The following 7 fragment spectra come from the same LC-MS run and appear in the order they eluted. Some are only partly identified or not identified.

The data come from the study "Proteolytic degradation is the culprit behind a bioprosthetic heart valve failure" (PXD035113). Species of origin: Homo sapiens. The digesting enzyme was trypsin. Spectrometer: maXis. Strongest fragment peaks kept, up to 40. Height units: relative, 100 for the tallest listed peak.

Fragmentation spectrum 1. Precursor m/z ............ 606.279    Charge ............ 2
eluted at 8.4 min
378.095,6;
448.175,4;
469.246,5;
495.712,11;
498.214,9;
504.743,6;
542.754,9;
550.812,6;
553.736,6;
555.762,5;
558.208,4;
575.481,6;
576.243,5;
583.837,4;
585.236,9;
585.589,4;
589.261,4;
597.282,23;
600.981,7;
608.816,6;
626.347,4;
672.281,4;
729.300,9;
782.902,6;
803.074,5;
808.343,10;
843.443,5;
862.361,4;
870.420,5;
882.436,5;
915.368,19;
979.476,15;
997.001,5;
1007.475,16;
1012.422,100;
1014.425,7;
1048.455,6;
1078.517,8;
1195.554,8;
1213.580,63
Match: KAPDAGGC[Carbamidomethyl]LHAD
Posterior probability: 0.99
Other contenders: -
Modifications: carbamidomethylation on C8
Formula: C49H78N16O18S
Backbone bonds with an ion: 7 of 11
Protein: Fibrinogen beta chain (FGB, P02675)
Organism: Homo sapiens
Observed mass: 1210.543 Da
Specificity: one end was not made by the enzyme
Stretches of unproven order: K1-A2, D4-A5, G7-L9
What each peak is: {"y6": 672.281, "y7": 729.300, "y9": 915.368, "y10": 1012.422, "b9": 870.420, "b10": 1007.475, "b11": 1078.517}

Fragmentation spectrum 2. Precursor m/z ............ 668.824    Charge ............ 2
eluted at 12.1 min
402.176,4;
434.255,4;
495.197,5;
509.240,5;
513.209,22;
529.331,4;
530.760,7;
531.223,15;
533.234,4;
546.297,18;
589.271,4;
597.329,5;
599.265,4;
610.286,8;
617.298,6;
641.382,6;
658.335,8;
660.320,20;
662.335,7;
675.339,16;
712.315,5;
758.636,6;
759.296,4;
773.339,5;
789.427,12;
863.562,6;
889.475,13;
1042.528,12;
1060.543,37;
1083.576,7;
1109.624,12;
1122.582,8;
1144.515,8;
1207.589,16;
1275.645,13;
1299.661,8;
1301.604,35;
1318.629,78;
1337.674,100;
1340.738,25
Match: EFGNTLEDK[Carbamidomethyl]AR
Posterior probability: 0.25
Other contenders: EFGNTLED[Carbamidomethyl]KAR, probability 0.15
Observed mass: 1335.633 Da
What each peak is, taking the likeliest candidate: {"y4": 546.297, "y5": 675.339, "y7": 889.475, "y9": 1060.543, "y10": 1207.589, "y9-H2O": 1042.528, "b5-H2O": 531.223, "b7-H2O": 773.339, "b10-H2O": 1144.515, "precursor-NH3²⁺": 660.320}

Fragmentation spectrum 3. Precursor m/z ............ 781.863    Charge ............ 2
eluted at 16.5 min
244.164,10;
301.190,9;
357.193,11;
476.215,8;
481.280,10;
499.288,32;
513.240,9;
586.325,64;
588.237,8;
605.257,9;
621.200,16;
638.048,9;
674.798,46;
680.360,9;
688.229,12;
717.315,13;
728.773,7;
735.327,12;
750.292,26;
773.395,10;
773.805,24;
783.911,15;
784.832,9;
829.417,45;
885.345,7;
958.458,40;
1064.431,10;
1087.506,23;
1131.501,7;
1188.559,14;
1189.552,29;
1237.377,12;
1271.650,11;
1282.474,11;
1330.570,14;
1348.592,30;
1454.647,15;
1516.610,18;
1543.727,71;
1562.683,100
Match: unassigned
Observed mass: 1561.711 Da

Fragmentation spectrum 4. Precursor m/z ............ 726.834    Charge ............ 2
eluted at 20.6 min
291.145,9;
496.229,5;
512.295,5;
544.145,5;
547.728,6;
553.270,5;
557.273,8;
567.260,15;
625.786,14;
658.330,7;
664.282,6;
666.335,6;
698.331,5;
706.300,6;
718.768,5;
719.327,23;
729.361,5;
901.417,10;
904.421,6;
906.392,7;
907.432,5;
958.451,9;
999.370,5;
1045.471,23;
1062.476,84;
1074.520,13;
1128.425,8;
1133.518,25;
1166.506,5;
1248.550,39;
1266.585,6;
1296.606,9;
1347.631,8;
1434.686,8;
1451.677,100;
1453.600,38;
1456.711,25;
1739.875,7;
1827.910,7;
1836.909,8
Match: DAPDHQELNLDVS
Posterior probability: 0.80
Other contenders: -
Observed mass: 1451.653 Da
What each peak is: {"y11": 1266.585, "b8": 906.392, "b10": 1133.518, "b10²⁺": 567.260, "b11": 1248.550, "b12": 1347.631}

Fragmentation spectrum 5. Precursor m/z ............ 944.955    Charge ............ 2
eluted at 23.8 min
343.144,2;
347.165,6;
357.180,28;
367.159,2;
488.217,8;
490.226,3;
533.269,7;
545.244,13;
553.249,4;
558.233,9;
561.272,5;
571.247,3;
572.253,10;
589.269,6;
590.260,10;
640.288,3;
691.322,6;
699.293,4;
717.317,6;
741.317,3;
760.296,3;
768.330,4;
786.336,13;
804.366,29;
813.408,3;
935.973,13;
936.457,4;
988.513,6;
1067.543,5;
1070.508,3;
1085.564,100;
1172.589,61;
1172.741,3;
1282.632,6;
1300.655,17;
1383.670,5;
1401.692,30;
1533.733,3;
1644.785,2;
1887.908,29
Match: DIQMTQT[Dehydrated]PSSLSASLGDR
Posterior probability: 0.10
Other contenders: DIQMTQTPSSLSAS[Dehydrated]LGDR, probability 0.05; DIQMTQTPSSLS[Dehydrated]ASLGDR, probability 0.05; DIQMTQTPS[Dehydrated]SLSASLGDR, probability 0.05
Observed mass: 1887.895 Da
What each peak is, taking the likeliest candidate: {"y3": 347.165, "y12": 1172.589, "y13": 1300.655, "y14": 1401.692, "b3": 357.180, "b4": 488.217, "b5": 589.269, "b6": 717.317, "y13-H2O": 1282.632, "y14-H2O": 1383.670, "b5-H2O": 571.247, "a5": 561.272, "precursor-NH3²⁺": 936.457}

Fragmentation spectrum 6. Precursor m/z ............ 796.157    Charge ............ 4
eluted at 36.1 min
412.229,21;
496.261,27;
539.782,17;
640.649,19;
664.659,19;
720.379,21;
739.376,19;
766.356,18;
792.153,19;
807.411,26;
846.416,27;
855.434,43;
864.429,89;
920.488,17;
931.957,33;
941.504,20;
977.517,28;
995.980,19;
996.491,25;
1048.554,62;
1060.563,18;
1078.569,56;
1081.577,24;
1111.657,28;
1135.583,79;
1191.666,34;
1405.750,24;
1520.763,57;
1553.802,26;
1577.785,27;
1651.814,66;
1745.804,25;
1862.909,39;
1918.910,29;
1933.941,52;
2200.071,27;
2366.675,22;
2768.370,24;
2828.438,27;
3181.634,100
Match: KVADALTNAVAHVDDMPNALSALSDLHAH[Carbamidomethyl]K
Posterior probability: 0.30
Other contenders: -
Observed mass: 3180.599 Da
What each peak is: {"y3": 412.229, "y7": 864.429, "y8": 977.517, "y9": 1048.554, "y10": 1135.583, "y18²⁺": 995.980, "y26": 2768.370, "b12": 1191.666, "b14": 1405.750, "b15": 1520.763, "b16": 1651.814, "b18": 1862.909, "b18²⁺": 931.957, "b19": 1933.941, "y7-H2O": 846.416}

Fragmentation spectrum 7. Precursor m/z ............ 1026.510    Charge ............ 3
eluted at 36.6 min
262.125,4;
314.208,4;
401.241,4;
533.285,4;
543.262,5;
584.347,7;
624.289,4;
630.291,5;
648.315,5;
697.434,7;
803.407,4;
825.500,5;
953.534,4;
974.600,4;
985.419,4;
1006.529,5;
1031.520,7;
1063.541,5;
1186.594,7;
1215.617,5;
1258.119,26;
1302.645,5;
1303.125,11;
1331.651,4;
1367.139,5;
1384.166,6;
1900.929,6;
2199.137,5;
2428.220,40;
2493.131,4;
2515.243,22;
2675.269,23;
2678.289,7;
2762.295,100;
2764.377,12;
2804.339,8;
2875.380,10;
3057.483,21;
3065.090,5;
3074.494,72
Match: TVLSAN[Deamidated]ADHMAQIEGLMDDVDFKAKVTR selected as M+1
Posterior probability: 0.25
Other contenders: VTISC[Carbamidomethyl]SGSSSNIGNNAVNWYQQLPGKAPK, probability 0.20; TVLSANADHMAQ[Deamidated]IEGLMDDVDFKAKVTR selected as M+1, probability 0.05; TVLSANADHMAQIEGLMDDVDFKAKVTR selected as M+2, probability 0.05
Observed mass: 3076.508 Da (M+1 peak)
What each peak is, taking the likeliest candidate: {"y23²⁺": 1303.125, "b3": 314.208, "b4": 401.241}